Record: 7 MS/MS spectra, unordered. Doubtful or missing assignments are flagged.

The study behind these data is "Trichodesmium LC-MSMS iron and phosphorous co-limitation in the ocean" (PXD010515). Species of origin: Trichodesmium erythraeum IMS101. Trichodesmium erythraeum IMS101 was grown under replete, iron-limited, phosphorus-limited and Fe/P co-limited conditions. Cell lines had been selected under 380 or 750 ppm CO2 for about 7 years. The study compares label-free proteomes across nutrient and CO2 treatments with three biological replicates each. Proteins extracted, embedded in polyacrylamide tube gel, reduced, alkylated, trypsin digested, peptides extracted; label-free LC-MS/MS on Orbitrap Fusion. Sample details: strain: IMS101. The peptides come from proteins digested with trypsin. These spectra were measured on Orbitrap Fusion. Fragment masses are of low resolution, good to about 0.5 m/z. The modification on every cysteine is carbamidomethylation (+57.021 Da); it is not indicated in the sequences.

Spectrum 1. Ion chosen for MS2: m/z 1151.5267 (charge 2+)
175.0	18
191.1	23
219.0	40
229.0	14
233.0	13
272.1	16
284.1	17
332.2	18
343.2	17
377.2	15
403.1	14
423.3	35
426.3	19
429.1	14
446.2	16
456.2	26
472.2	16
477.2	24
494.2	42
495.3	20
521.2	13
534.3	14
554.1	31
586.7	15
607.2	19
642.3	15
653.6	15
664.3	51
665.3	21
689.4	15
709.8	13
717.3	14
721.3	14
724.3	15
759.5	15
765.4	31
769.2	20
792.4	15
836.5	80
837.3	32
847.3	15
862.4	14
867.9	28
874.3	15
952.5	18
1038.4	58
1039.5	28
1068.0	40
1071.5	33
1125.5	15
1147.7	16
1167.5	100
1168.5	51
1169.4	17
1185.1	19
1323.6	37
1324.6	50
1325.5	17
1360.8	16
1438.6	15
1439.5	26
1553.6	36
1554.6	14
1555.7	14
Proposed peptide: AFLDSSQN(deam)DGVESDATGIATFR
Posterior probability: 0.90
Theoretical neutral mass: 2301.0397 Da
Precursor mass error: -0.4 ppm
Species: Trichodesmium erythraeum
Stretches of unproven order: A1-F2, D4-S5, S6-Q7, G10-V11, S13-D14, T20-F21
Peak annotations:
y11	1167.5
y8	836.5
y10	1038.4
y11 iso1	1168.5
y6	664.3
y4	494.2
b2	219.0
y13	1323.6
y15	1553.6
y3	423.3
y8 iso1	837.3
y7	765.4
y10 iso1	1039.5
y4-NH3	477.2
a2	191.1
y6 iso1	665.3
y5	607.2
y1	175.0
b3	332.2
b8-NH3	847.3
y14	1438.6
y15 iso1	1554.6
a7	721.3
b5	534.3
b4-H2O	429.1

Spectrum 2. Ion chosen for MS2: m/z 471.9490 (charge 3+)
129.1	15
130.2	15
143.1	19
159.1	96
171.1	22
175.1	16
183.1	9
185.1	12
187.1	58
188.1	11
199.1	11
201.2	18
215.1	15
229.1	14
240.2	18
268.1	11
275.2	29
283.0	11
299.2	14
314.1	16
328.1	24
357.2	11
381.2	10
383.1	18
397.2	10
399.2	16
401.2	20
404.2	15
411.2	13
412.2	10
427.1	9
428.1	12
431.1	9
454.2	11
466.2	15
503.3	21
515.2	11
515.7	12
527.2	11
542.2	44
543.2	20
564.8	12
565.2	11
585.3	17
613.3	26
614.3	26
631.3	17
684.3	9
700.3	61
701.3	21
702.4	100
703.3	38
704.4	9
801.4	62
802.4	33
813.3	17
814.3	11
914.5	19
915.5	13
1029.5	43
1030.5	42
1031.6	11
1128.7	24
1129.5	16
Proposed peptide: VSVVDLVAQVEKK
Posterior probability: 0.99
Theoretical neutral mass: 1412.8239 Da
Precursor mass error: +0.9 ppm
Species: Trichodesmium erythraeum
Stretches of unproven order: V1-S2
Peak annotations:
y6	702.4
a2	159.1
y7	801.4
b2	187.1
y9	1029.5
y6 iso1	703.3
y7 iso1	802.4
y2	275.2
y11²⁺ or y5-NH3	614.3
b6	613.3
y10	1128.7
y4	503.3
y7²⁺	401.2
y8	914.5
b8-H2O²⁺	383.1
y5	631.3
y10 iso1	1129.5
precursor-H2O³⁺	466.2
y3	404.2
y8 iso1	915.5
y9²⁺	515.7
y10²⁺	564.8
b3-H2O or y7³⁺	268.1

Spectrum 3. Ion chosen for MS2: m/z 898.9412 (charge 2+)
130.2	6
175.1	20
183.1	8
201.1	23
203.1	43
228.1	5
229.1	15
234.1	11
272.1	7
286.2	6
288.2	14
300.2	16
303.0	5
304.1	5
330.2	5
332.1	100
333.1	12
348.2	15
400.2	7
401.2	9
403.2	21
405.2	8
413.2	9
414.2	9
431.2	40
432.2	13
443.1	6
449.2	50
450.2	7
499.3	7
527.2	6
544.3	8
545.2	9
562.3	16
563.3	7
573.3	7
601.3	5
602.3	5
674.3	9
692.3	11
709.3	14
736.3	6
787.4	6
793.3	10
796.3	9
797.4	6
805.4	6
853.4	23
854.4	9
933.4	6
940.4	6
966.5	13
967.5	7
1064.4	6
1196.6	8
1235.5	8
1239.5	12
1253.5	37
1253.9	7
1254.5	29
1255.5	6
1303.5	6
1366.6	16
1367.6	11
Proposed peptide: MAEVIGDDLGSFITNSK
Posterior probability: 0.99
Theoretical neutral mass: 1795.8662 Da
Precursor mass error: +0.9 ppm
Species: Trichodesmium erythraeum
Stretches of unproven order: M1-A2, S16-K17
Peak annotations:
b3	332.1
y4	449.2
b2	203.1
b4	431.2
y12	1253.5
y8	853.4
a4	403.2
a2	175.1
y13	1366.6
y5	562.3
y3	348.2
y6	709.3
y9	966.5
y6-NH3	692.3
y13 iso1	1367.6
y2	234.1
b4-H2O	413.2
y7	796.3
y8 iso1	854.4
y5-NH3	545.2
b5	544.3
b12	1235.5
y11	1196.6
y5 iso1	563.3
y4 iso1	450.2
a6	573.3
y9 iso1	967.5
b5-NH3	527.2
y7 iso1	797.4
y10-NH3	1064.4
y3-H2O	330.2
b6	601.3

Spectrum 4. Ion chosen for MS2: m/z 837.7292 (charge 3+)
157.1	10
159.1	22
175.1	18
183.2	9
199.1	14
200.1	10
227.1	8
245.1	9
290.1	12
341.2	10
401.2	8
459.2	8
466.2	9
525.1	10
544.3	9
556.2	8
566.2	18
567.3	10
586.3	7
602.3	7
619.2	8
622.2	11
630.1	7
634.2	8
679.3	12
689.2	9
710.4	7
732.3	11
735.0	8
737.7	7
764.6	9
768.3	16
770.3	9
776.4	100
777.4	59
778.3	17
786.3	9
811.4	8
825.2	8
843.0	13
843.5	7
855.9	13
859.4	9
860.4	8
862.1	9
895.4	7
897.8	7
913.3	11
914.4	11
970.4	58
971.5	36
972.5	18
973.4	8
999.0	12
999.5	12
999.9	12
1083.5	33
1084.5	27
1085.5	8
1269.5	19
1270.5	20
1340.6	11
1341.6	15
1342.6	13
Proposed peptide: VGPM(ox)NN(deam)GDGLAQAWLGHPIFEDR
Posterior probability: 0.90
Theoretical neutral mass: 2510.1649 Da
Precursor mass error: +0.4 ppm
Species: Trichodesmium erythraeum
Stretches of unproven order: V1-G2, P3-M4, G7-D8, G9-L10, F20-E21
Peak annotations:
y6	776.4
y6 iso1	777.4
y8	970.4
y8 iso1	971.5
y9	1083.5
y9 iso1	1084.5
imm(W)	159.1
y10	1269.5
y4	566.2
y1	175.1
y15²⁺	855.9
y18²⁺	999.5
y2	290.1
y5	679.3
b13²⁺ or y17-H2O³⁺	622.2
y7	913.3
y11	1340.6
b2	157.1
b9 or b17-H2O²⁺	859.4
y13²⁺	770.3
b4	401.2
y12²⁺	735.0
b6	630.1
y7-H2O	895.4
a6	602.3
b12²⁺	586.3

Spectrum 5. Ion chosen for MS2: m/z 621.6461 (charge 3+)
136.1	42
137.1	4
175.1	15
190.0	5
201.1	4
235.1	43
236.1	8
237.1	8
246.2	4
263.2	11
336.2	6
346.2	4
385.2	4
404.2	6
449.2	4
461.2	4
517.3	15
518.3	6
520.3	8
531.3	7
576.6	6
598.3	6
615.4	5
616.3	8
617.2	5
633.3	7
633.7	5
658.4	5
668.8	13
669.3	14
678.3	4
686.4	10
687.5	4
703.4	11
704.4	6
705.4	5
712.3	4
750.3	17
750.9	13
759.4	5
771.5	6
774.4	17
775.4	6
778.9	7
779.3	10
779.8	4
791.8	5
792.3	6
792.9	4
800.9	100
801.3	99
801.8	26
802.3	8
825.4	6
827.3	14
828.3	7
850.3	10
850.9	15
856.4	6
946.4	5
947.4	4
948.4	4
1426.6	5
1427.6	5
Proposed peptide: YVTYALLAGDASVLNDR and a sodium ion in place of a proton (+21.982 Da), position not fixed by the fragments
Posterior probability: 0.90
Species: Trichodesmium erythraeum
Peak annotations:
y15²⁺	800.9
a2	235.1
imm(Y)	136.1
y7	774.4
y14²⁺	750.3
y16²⁺	850.9
y1	175.1
y4	517.3
y13²⁺	669.3
b2	263.2
y6	703.4
y6-NH3	686.4
y5	616.3
y10²⁺	520.3
y12²⁺	633.3
a3	336.2
y7 iso1	775.4
y6 iso1	704.4
y3	404.2
y4 iso1	518.3
y15-H2O²⁺	791.8
y6-NH3 iso1	687.5
b3-H2O	346.2

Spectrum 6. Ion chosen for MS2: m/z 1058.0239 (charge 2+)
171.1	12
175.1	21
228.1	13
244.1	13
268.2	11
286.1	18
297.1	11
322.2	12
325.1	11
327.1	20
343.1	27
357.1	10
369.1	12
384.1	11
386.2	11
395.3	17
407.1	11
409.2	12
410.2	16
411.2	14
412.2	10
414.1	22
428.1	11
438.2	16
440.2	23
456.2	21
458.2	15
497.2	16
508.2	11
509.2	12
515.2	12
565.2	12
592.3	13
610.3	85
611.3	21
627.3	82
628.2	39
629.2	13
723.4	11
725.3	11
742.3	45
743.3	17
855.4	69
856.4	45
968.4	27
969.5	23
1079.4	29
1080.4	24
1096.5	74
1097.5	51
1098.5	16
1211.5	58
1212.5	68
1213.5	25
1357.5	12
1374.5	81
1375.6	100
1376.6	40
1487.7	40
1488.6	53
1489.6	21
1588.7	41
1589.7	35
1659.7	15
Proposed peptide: IGIGDATLYDQILDW(diox)SFR
Posterior probability: 0.90
Theoretical neutral mass: 2114.0320 Da
Precursor mass error: +0.6 ppm
Species: Trichodesmium erythraeum
Stretches of unproven order: I1-G2, I3-D5
Peak annotations:
b7-H2O	610.3
y4	627.3
y10	1374.5
y8	1096.5
y6	855.4
y9	1211.5
b14	1488.6
y8 iso1	1097.5
y5	742.3
y6 iso1	856.4
y12	1588.7
y11	1487.7
y12 iso1	1589.7
y8-NH3	1079.4
y7	968.4
y8-NH3 iso1	1080.4
y1	175.1
b7-H2O iso1	611.3
b5	456.2
b14 iso1	1489.6
y5 iso1	743.3
b5-H2O	438.2
y13	1659.7
y3	409.2
y2	322.2
b6-H2O	509.2
b2	171.1
y10-NH3	1357.5
b8-H2O	723.4
y5-NH3	725.3

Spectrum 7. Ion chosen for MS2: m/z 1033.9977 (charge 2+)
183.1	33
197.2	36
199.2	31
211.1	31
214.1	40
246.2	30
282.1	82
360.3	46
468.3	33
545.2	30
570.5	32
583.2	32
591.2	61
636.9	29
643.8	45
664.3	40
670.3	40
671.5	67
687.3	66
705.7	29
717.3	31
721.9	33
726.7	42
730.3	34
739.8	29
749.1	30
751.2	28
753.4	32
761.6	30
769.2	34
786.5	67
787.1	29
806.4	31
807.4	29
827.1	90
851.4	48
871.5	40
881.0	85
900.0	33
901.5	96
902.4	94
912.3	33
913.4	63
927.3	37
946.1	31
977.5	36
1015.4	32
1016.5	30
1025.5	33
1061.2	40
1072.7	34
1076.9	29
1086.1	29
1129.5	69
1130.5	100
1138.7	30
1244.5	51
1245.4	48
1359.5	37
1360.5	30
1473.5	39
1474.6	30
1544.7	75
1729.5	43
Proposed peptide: QIPIAANDN(deam)GGNDVNNVNAR
Posterior probability: 0.70
Next best: QIPIAANDNGGN(deam)DVNNVNAR (0.20)
Species: Trichodesmium erythraeum
Peak annotations (top candidate):
y8	901.5
y15	1544.7
y11	1129.5
y7	786.5
y6	687.3
y18²⁺	913.4
y12	1244.5
y12 iso1	1245.4
y3	360.3
a2	214.1
y14	1473.5
y13	1359.5
y10	1072.7
y9	1015.4
b8-NH3	806.4
y2	246.2
y14 iso1	1474.6
y13 iso1	1360.5